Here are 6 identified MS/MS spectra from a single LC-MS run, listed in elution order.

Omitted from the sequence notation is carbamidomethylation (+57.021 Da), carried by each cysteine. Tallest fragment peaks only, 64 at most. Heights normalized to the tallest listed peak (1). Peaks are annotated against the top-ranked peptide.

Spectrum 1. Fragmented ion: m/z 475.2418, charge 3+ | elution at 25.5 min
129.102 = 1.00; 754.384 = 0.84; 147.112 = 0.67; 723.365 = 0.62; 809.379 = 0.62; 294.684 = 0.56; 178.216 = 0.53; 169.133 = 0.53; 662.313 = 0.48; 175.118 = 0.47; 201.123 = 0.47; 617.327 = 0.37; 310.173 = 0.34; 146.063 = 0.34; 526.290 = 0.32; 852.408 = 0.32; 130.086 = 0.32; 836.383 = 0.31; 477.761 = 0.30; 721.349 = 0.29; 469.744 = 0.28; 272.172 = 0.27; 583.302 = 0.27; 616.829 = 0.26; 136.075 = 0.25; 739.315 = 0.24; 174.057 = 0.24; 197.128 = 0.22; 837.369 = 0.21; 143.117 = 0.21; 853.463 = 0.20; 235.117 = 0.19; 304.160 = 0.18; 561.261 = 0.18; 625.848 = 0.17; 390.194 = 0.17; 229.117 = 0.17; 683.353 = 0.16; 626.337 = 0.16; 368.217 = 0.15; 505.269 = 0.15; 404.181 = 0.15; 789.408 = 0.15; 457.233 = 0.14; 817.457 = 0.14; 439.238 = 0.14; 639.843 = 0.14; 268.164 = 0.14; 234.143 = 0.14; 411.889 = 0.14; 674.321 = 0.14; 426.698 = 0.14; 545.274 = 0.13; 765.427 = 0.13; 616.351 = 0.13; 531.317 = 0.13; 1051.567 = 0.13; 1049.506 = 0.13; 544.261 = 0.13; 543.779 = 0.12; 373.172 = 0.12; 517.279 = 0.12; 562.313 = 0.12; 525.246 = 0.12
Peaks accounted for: 147.112 [y1 +K]; 310.173 [y2 +Y]; 817.457 [y6]; 477.761 [y7++ +H]; 1051.567 [y8 +P]; 526.290 [y8++]; 174.057 [b1 +[Acetyl]-M]; 129.102 [y1-H2O]; 130.086 [y1-NH3]; 517.279 [y8-H2O++]; 616.829 [y10-H2O++]; 617.327 [y10-NH3++]; 146.063 [a1]; 136.075 [Imm-Y]
Best candidate: [Acetyl]-MQAPHKEHLYK
ID confidence: 99%
Monoisotopic mass: 1422.7078 Da
Intensity explained: 28%
From protein: Ras-related protein Rab-38 (RAB38, P57729)
Species: Homo sapiens
Measured neutral mass: 1422.704 Da

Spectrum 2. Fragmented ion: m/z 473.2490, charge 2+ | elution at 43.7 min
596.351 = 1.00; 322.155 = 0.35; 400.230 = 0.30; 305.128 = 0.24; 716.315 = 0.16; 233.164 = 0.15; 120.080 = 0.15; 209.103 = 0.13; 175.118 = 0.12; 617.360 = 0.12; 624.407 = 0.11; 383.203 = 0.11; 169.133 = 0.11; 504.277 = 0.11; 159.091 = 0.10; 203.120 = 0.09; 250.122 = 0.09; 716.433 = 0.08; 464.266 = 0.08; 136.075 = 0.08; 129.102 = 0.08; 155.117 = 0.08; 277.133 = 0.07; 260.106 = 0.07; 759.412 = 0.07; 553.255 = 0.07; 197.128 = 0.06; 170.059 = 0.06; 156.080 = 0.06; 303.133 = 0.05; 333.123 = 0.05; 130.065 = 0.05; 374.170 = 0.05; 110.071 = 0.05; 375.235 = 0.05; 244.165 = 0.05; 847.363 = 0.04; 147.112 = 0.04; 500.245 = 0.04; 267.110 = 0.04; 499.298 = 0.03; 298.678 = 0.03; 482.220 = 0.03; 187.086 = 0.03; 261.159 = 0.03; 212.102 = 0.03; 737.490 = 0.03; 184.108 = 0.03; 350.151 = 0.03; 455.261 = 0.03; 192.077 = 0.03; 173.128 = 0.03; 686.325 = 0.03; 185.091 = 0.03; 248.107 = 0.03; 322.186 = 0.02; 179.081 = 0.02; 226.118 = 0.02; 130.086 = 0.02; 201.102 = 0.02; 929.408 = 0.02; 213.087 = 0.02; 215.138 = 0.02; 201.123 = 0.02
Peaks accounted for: 175.118 [y1 +R]; 400.230 [y3 +PQ]; 499.298 [y4 +V]; 596.351 [y5 +P]; 298.678 [y5++]; 759.412 [y6 +Y]; 350.151 [b2 +WY]; 383.203 [y3-NH3]; 322.155 [a2]; 169.133 [internal PV-CO]; 197.128 [internal PV]; 226.118 [internal PQ]; 136.075 [Imm-Y]; 159.091 [Imm-W]
Best candidate: WYPVPQR
ID confidence: 99%
Monoisotopic mass: 944.4868 Da
Intensity explained: 44%
Measured neutral mass: 944.483 Da

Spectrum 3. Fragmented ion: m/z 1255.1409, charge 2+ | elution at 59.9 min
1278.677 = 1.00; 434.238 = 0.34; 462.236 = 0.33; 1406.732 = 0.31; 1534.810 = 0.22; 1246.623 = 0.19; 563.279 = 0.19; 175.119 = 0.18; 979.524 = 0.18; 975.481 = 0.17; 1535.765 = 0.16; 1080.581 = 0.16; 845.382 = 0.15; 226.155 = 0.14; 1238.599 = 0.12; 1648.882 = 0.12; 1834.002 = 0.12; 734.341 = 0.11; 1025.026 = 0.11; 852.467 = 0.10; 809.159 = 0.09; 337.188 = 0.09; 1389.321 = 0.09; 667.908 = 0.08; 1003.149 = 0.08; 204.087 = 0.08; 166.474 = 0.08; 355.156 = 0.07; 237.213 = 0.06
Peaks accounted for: 175.119 [y1 +R]; 979.524 [y10]; 1080.581 [y11 +T]; 1278.677 [y13 +PT]; 1406.732 [y14 +Q]; 1534.810 [y15 +Q]; 462.236 [b5]; 563.279 [b6 +T]; 734.341 [b8 +NG]; 975.481 [b10 +QL]; 845.382 [b9-NH3]; 434.238 [a5]; 1246.623 [p-NH3++]
Best candidate: [Gln->pyro-Glu]-QPGPVTNGQLQQPTTGAASGGYIKR
ID confidence: 90%
Monoisotopic mass: 2508.2721 Da
Intensity explained: 69%
From protein: Synaptosomal-associated protein 23 (SNAP23, O00161)
Species: Homo sapiens
Measured neutral mass: 2508.267 Da

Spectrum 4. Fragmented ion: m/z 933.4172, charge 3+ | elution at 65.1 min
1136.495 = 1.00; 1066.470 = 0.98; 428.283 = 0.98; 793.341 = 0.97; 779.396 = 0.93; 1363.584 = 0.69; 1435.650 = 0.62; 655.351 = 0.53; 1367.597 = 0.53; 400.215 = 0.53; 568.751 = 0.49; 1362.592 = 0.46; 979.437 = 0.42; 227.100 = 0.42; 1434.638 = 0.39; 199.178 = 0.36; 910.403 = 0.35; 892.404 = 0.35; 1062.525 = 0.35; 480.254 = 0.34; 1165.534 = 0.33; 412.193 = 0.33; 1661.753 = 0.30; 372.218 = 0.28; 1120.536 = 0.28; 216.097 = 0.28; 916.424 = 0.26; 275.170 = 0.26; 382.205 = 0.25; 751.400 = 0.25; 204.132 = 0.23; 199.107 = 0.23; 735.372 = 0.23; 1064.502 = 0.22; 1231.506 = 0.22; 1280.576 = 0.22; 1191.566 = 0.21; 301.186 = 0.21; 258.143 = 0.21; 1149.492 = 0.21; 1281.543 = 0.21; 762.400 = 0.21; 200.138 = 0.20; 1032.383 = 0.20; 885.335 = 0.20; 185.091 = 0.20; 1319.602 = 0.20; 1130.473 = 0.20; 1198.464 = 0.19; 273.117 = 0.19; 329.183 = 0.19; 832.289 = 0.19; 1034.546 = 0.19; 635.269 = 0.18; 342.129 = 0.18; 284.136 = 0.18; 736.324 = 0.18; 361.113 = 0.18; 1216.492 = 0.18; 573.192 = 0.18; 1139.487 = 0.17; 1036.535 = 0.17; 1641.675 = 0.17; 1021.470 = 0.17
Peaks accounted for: 204.132 [y2 +GK]; 275.170 [y3 +A]; 635.269 [y6 +CEA]; 736.324 [y7 +T]; 793.341 [y8 +G]; 892.404 [y9 +V]; 979.437 [y10 +S]; 1066.470 [y11 +S]; 1165.534 [y12 +V]; 216.097 [b3 +SAG]; 329.183 [b4 +L]; 400.215 [b5 +A]; 1130.473 [b12]; 1231.506 [b13 +T]; 258.143 [y3-NH3]; 382.205 [b5-H2O]; 301.186 [a4]; 372.218 [a5]; 361.113 [internal CEA]; 573.192 [internal PDCEA]
Best candidate: SAGLAPDCEASATAETTVSSVGTCEAAGK
ID confidence: 90%
Monoisotopic mass: 2797.2382 Da
Intensity explained: 31%
From protein: Adenosine 5'-monophosphoramidase HINT3 (HINT3, Q9NQE9)
Species: Homo sapiens
Measured neutral mass: 2797.230 Da
Apparently also in the isolation window: RPPEPTTPWQEDPEPEDENLYEK, charge 3, m/z 932.76; its peaks: 480.254 [b4]; 779.396 [b7]; 910.403 [y7]; 1062.525 [b9]; 1136.495 [y9]; 1362.592 [y11]

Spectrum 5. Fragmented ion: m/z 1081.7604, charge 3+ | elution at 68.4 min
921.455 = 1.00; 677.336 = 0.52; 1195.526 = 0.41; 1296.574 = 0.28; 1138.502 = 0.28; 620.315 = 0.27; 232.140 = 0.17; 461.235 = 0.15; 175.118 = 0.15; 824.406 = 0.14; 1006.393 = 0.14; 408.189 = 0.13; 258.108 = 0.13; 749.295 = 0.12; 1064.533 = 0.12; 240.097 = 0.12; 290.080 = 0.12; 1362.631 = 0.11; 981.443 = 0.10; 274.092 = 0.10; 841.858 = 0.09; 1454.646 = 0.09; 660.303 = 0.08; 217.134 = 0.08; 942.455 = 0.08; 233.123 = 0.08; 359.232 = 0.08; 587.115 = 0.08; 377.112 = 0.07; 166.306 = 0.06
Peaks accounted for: 175.118 [y1 +R]; 232.140 [y2 +G]; 620.315 [y5 +PYQ]; 677.336 [y6 +G]; 824.406 [y7 +F]; 921.455 [y8 +P]; 461.235 [y8++]; 1138.502 [y10 +GC]; 1195.526 [y11 +G]; 1296.574 [y12 +T]; 1454.646 [y14 +SA]; 258.108 [b2 +EQ]; 1006.393 [b9]; 660.303 [y6-NH3]; 240.097 [b2-H2O]; 408.189 [b4-H2O]; 290.080 [internal CE]
Best candidate: EQPAGACEYSYCEDESATGGCPFGPYQGR
ID confidence: 90%
Monoisotopic mass: 3242.2652 Da
Intensity explained: 78%
From protein: Patatin-like phospholipase domain-containing protein 6 (PNPLA6, Q8IY17)
Species: Homo sapiens
Measured neutral mass: 3242.259 Da

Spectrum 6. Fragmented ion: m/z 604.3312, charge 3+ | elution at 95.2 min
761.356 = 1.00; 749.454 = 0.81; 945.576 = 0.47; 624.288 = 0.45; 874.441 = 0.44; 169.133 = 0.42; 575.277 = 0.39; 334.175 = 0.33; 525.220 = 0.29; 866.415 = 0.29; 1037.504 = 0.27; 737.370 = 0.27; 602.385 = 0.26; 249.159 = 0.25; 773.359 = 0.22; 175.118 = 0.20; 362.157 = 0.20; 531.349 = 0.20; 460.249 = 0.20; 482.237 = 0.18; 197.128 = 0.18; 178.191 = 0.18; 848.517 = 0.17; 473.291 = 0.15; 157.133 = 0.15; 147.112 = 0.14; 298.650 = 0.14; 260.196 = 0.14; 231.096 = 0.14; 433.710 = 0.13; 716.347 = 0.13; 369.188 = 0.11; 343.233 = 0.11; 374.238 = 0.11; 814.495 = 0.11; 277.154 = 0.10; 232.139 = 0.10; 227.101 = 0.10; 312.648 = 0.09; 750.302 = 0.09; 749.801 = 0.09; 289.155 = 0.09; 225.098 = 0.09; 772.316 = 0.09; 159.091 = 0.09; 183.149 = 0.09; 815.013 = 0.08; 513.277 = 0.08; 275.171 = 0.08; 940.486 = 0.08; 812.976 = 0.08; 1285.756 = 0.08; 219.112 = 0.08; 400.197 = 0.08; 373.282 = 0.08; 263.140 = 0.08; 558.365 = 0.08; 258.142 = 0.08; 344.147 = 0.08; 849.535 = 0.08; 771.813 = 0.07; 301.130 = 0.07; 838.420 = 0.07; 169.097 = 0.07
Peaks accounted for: 147.112 [y1 +K]; 260.196 [y2 +L]; 373.282 [y3 +L]; 531.349 [y5 +SA]; 602.385 [y6 +A]; 749.454 [y7 +F]; 848.517 [y8 +V]; 945.576 [y9 +P]; 473.291 [y9++]; 225.098 [b2 +SH]; 362.157 [b3 +H]; 525.220 [b4 +Y]; 624.288 [b5 +V]; 312.648 [b5++]; 737.370 [b6 +L]; 369.188 [b6++]; 866.415 [b7 +E]; 433.710 [b7++]; 482.237 [b8++ +P]; 344.147 [b3-H2O]; 838.420 [a7]; 400.197 [internal HYV]; 513.277 [internal HYVL]
Best candidate: SHHYVLEPVFASALLK
ID confidence: 99%
Monoisotopic mass: 1809.9778 Da
Intensity explained: 42%
From protein: Intermembrane lipid transfer protein VPS13D (VPS13D, Q5THJ4)
Species: Homo sapiens
Measured neutral mass: 1809.972 Da

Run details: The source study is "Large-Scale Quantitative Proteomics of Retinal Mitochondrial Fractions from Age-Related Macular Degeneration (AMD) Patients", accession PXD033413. Derived from Homo sapiens. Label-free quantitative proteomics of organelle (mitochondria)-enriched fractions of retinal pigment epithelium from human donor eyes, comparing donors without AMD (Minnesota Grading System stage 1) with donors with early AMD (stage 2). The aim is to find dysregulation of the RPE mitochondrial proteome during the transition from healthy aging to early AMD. The sample: material: retinal pigment epithelium, organelle-enriched fraction; clinical group: early AMD (Minnesota Grading System stage 2). Peptides were produced with trypsin as the protease. Spectra were acquired on Orbitrap Fusion Lumos.